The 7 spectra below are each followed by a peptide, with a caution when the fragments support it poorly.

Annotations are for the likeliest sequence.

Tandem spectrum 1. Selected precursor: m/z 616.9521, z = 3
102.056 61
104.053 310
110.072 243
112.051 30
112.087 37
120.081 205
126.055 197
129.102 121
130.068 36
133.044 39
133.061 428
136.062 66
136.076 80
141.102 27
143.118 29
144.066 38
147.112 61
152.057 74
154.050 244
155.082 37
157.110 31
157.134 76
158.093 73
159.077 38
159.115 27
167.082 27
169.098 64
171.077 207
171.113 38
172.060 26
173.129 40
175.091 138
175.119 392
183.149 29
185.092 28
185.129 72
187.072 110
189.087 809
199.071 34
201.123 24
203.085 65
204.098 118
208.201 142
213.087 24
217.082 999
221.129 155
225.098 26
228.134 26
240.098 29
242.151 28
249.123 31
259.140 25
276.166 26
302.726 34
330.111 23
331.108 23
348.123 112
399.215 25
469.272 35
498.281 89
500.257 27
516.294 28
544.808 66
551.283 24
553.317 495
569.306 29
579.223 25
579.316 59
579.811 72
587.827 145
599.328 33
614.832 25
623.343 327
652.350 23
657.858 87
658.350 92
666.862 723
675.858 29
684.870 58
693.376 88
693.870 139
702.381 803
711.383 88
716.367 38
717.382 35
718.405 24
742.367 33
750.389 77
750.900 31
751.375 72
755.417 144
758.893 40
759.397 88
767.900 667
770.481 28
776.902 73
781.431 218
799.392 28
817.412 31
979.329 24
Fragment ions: 175.119 is y1 +R, 276.166 is y2 +T, 500.257 is y4 +SH, 781.431 is y7 +PAL, 469.272 is y8 2+ +R, 553.317 is y10 2+ +PA, 751.375 is y14 2+, 217.082 is b2 +SE, 348.123 is b3 +M, 157.110 is y1-H2O, 158.093 is y1-NH3, 259.140 is y2-NH3, 544.808 is y10-NH3 2+, 587.827 is y11-H3PO4 2+, 623.343 is y12-H3PO4 2+, 666.862 is y13-H3PO4 2+, 702.381 is y14-H3PO4 2+, 742.367 is y14-H2O 2+, 767.900 is y15-H3PO4 2+, 199.071 is b2-H2O, 330.111 is b3-H2O, 189.087 is a2, 141.102 is internal PA-CO, 157.134 is internal AL-CO, 159.077 is internal AS, 169.098 is internal PA, 173.129 is internal LS-CO, 175.091 is internal MA-CO, 185.129 is internal AL, 201.123 is internal LS, 203.085 is internal MA, 225.098 is internal SH, 102.056 is imm(E), 104.053 is imm(M), 110.072 is imm(H), 112.087 is imm(R-NH3)
Possible identities:
1. SEMASAS[Phospho]PARPALSHTR (99%)
Modified residues: phosphorylation on S7; Matched intensity: 62%; Species: Neurospora crassa; Order not shown by the fragments: S1-E2, A4-S7, P8-A9, P11-L13, S14-H15

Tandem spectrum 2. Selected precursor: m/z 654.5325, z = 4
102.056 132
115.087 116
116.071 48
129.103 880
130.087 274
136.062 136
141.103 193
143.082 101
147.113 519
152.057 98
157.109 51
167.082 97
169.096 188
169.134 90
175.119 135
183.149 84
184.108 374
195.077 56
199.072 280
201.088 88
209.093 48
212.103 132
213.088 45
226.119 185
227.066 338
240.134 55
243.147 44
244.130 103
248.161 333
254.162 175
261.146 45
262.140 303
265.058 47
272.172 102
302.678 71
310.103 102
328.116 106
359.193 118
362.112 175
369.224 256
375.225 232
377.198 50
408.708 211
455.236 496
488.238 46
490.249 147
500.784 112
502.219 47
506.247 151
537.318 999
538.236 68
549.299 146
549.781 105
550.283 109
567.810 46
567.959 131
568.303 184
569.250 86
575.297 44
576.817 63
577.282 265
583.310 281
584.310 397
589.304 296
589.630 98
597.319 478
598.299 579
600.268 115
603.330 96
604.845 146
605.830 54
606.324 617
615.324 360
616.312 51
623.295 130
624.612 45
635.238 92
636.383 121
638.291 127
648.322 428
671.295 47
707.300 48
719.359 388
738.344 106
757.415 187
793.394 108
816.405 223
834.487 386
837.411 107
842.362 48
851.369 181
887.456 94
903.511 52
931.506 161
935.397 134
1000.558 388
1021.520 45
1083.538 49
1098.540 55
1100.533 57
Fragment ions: 147.113 is y1 +K, 248.161 is y2 +T, 377.198 is y3 +E, 506.247 is y4 +E, 577.282 is y5 +A, 648.322 is y6 +A, 719.359 is y7 +A, 816.405 is y8 +P, 408.708 is y8 2+, 887.456 is y9 +A, 129.103 is y1-H2O, 130.087 is y1-NH3, 116.071 is y2-NH3 2+, 359.193 is y3-H2O, 488.238 is y4-H2O, 851.369 is b15-H3PO4 2+, 102.056 is imm(E)
Possible identities:
1. S[Phospho]DT[Phospho]ENKPVEEVKPDAPAAAEETK (90%)
Modified residues: phosphorylation on S1 and phosphorylation on T3; Matched intensity: 24%; Species: Neurospora crassa; Order not shown by the fragments: S1-D14

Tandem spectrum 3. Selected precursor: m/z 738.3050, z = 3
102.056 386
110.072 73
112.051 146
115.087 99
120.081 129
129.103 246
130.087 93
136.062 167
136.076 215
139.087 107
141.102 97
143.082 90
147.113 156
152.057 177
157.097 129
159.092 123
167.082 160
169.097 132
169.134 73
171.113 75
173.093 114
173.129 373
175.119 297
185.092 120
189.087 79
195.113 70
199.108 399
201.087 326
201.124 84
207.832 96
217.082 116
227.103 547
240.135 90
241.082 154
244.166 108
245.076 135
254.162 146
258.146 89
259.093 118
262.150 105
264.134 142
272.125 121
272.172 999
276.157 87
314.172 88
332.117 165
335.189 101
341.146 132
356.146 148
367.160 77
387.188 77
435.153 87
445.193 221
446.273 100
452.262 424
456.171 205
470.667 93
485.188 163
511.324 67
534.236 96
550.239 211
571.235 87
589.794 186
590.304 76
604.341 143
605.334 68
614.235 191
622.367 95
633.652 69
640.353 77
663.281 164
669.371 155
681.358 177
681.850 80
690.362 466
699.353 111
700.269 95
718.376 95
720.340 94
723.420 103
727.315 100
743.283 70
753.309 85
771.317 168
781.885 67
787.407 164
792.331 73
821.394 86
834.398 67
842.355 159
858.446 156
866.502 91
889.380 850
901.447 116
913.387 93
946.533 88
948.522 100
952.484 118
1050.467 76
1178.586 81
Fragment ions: 147.113 is y1 +K, 276.157 is y2 +E, 534.236 is y4 +EE, 663.281 is y5 +E, 792.331 is y6 +E, 889.380 is y7 +P, 445.193 is y7 2+, 201.087 is b2 +EA, 129.103 is y1-H2O, 130.087 is y1-NH3, 258.146 is y2-H2O, 387.188 is y3-H2O, 571.235 is b6-H3PO4, 700.269 is b7-H3PO4, 771.317 is b8-H3PO4, 842.355 is b9-H3PO4, 913.387 is b10-H3PO4, 102.056 is a1, 173.093 is a2, 272.125 is internal EAA, 314.172 is internal EAI, 356.146 is internal PEE, 485.188 is internal PEEE, 614.235 is internal PEEEE
Possible identities:
1. EATT[Phospho]EGEAAAEAIPEEEEEK (60%)
2. EAT[Phospho]TEGEAAAEAIPEEEEEK (40%)
Species: Neurospora crassa

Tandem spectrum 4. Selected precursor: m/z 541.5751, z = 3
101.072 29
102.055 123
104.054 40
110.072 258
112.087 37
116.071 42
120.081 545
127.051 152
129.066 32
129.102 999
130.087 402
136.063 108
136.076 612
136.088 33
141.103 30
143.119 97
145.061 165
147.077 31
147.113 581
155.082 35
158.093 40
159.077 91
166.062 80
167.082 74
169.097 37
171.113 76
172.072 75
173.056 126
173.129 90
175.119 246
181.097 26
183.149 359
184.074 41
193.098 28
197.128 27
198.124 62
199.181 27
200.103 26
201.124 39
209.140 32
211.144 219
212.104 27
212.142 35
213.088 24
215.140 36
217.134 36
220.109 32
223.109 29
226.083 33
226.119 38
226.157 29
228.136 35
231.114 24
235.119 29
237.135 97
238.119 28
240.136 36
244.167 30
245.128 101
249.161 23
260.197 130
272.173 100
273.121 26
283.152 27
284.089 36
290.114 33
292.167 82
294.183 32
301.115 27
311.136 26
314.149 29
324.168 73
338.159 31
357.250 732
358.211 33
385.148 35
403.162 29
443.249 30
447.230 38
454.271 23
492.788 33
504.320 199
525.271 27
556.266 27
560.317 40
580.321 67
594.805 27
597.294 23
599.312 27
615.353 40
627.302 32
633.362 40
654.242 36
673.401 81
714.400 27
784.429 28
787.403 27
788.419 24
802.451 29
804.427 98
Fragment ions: 147.113 is y1 +K, 260.197 is y2 +I, 357.250 is y3 +P, 504.320 is y4 +F, 633.362 is y5 +E, 804.427 is y7 +GN, 173.056 is b2 +DG, 129.102 is y1-H2O, 130.087 is y1-NH3, 615.353 is y5-H2O, 787.403 is y7-NH3, 145.061 is a2, 273.121 is internal TGN, 301.115 is internal GNE, 358.211 is internal FPI, 102.055 is imm(E), 120.081 is imm(F), 136.076 is imm(Y)
Possible identities:
1. DGYKSS[Phospho]TGNEFPIK (45%)
2. DGYKS[Phospho]STGNEFPIK (30%)
3. DGYKSST[Phospho]GNEFPIK (15%)
4. DGY[Phospho]KSSTGNEFPIK (5%)
Species: Neurospora crassa

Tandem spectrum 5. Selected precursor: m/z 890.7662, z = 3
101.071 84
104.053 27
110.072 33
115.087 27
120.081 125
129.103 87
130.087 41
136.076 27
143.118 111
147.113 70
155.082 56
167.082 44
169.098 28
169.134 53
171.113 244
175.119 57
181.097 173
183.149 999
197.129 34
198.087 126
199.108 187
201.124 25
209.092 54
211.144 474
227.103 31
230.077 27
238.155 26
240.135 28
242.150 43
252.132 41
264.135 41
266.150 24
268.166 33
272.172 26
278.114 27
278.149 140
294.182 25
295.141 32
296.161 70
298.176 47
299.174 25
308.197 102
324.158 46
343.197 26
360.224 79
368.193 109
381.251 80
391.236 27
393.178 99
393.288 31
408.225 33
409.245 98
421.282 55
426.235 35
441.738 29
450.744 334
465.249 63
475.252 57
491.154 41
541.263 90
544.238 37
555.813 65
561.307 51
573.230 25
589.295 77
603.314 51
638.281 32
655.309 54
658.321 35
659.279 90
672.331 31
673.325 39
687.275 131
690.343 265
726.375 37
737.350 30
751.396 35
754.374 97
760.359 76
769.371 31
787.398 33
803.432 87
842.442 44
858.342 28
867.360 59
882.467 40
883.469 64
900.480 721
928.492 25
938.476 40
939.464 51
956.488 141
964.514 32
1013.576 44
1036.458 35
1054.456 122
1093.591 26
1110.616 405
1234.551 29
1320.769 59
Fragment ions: 147.113 is y1 +K, 360.224 is y3 +NV, 475.252 is y4 +D, 603.314 is y5 +Q, 690.343 is y6 +S, 803.432 is y7 +L, 900.480 is y8 +P, 450.744 is y8 2+, 1110.616 is y10 +PL, 555.813 is y10 2+, 171.113 is b2 +GL, 299.174 is b3 +Q, 129.103 is y1-H2O, 130.087 is y1-NH3, 343.197 is y3-NH3, 672.331 is y6-H2O, 882.467 is y8-H2O, 441.738 is y8-H2O 2+, 1093.591 is y10-NH3, 368.193 is b4-H3PO4, 465.249 is b5-H3PO4, 858.342 is b8-H3PO4, 1054.456 is b10-H3PO4, 143.118 is a2, 278.149 is internal PTP-H2O, 294.182 is internal PVP, 296.161 is internal PTP, 298.176 is internal VPT, 308.197 is internal PLP, 324.158 is internal PPE, 409.245 is internal PTPL, 421.282 is internal PLPL, 426.235 is internal PLSQ, 491.154 is internal S[Phospho]PPE, 541.263 is internal PLSQD, 655.309 is internal PLSQDN, 687.275 is internal PPES[Phospho]PV, 101.071 is imm(Q)
Possible identities:
1. GLQS[Phospho]PPES[Phospho]PVPTPLPLPLSQDNVK (60%)
2. GLQS[Phospho]PPESPVPT[Phospho]PLPLPLSQDNVK (25%)
3. GLQSPPES[Phospho]PVPT[Phospho]PLPLPLSQDNVK (10%)
Species: Neurospora crassa

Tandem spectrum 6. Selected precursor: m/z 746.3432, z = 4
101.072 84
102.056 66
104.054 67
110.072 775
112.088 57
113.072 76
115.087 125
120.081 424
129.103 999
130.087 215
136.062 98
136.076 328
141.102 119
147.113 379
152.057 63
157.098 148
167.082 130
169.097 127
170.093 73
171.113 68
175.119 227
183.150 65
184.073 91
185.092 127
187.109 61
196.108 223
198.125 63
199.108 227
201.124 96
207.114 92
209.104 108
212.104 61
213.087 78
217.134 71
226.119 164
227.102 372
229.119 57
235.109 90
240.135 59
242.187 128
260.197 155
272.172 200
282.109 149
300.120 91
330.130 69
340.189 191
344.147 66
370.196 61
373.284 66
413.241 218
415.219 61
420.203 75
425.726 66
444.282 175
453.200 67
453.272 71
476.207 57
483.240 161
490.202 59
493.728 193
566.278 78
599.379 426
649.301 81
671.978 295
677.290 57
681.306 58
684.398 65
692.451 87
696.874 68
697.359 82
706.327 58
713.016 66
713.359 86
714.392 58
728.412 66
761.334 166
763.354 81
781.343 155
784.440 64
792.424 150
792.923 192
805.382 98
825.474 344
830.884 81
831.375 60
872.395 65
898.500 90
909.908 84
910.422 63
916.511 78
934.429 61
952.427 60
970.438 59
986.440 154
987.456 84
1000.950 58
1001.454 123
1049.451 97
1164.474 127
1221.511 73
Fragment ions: 147.113 is y1 +K, 260.197 is y2 +L, 373.284 is y3 +I, 599.379 is y5 +PE, 728.412 is y6 +E, 825.474 is y7 +P, 413.241 is y7 2+, 235.109 is b2 +SF, 196.108 is b3 2+ +R, 649.301 is b5 +EE, 706.327 is b6 +G, 805.382 is b7 +V, 934.429 is b8 +E, 1049.451 is b9 +D, 1164.474 is b10 +D, 1221.511 is b11 +G, 781.343 is b14 2+ +PKD, 830.884 is b15 2+ +V, 909.908 is b17 2+ +TG, 129.103 is y1-H2O, 130.087 is y1-NH3, 242.187 is y2-H2O, 872.395 is b16-H2O 2+, 207.114 is a2, 340.189 is internal PEI, 344.147 is internal VED, 453.200 is internal PEPE, 453.272 is internal PEIL, 102.056 is imm(E), 112.088 is imm(R-NH3), 120.081 is imm(F)
Possible identities:
1. SFREEGVEDDGPKDVTGTS[Phospho]APEPEILK (35%)
2. SFREEGVEDDGPKDVT[Phospho]GTSAPEPEILK (35%)
3. SFREEGVEDDGPKDVTGT[Phospho]SAPEPEILK (25%)
Species: Neurospora crassa

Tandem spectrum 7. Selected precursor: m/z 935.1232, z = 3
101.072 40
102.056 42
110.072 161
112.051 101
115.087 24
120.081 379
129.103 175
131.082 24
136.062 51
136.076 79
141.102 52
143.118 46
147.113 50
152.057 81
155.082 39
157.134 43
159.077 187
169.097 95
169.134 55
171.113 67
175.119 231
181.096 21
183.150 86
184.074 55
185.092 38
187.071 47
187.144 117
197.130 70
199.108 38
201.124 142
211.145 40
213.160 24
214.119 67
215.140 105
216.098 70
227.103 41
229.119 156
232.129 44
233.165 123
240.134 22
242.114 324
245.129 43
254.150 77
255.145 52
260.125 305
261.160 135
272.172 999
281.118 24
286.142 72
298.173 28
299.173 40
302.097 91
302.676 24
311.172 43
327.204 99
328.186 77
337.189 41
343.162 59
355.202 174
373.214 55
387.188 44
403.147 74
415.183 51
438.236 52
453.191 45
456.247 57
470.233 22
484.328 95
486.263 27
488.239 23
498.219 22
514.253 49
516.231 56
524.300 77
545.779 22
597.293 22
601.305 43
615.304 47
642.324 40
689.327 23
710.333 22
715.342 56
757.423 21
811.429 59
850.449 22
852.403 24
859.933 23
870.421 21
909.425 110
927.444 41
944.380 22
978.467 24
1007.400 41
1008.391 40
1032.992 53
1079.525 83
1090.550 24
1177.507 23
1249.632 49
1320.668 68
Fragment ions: 175.119 is y1 +R, 272.172 is y2 +P, 453.191 is y3 +T[Phospho], 1007.400 is y9, 1177.507 is y11 +GL, 159.077 is b2 +TG, 260.125 is b3 +T, 373.214 is b4 +L, 255.145 is y2-NH3, 470.233 is y4-H3PO4, 286.142 is y5-H3PO4 2+, 715.342 is y7-H3PO4, 852.403 is y8-H3PO4, 909.425 is y9-H3PO4, 1079.525 is y11-H3PO4, 1249.632 is y13-H3PO4, 1320.668 is y14-H3PO4, 242.114 is b3-H2O, 355.202 is b4-H2O, 456.247 is b5-H2O, 870.421 is b9-H2O, 131.082 is a2, 232.129 is a3, 143.118 is internal GI-CO, 171.113 is internal GI, 187.071 is internal GE, 187.144 is internal TL-CO, 197.130 is internal TL-H2O, 201.124 is internal DL-CO, 213.160 is internal LV, 215.140 is internal TL, 229.119 is internal DL, 299.173 is internal GIAG, 302.097 is internal GED, 328.186 is internal DLV, 403.147 is internal TGED, 415.183 is internal GEDL, 102.056 is imm(E), 110.072 is imm(H)
Possible identities:
1. TGTLTGEDLVVEGIAGLGLGHSGTDT[Phospho]PR (90%)
2. TGTLTGEDLVVEGIAGLGLGHSGT[Phospho]DTPR (5%)
Modified residues: phosphorylation on T26; Matched intensity: 56%; Species: Neurospora crassa; Order not shown by the fragments: T1-G2, T5-L17, G18-L19, G20-D25

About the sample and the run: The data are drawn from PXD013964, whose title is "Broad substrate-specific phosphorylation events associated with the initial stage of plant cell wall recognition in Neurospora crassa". The biological material was derived from Neurospora crassa. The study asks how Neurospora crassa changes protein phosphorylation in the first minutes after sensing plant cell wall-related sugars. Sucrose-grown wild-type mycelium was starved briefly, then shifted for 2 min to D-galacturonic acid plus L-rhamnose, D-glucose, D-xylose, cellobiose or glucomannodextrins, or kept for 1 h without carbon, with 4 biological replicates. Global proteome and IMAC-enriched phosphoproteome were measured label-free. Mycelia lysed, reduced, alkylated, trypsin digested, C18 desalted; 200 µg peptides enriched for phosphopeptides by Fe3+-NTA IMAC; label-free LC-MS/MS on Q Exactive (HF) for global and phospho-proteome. The protein sample was treated with trypsin for digestion.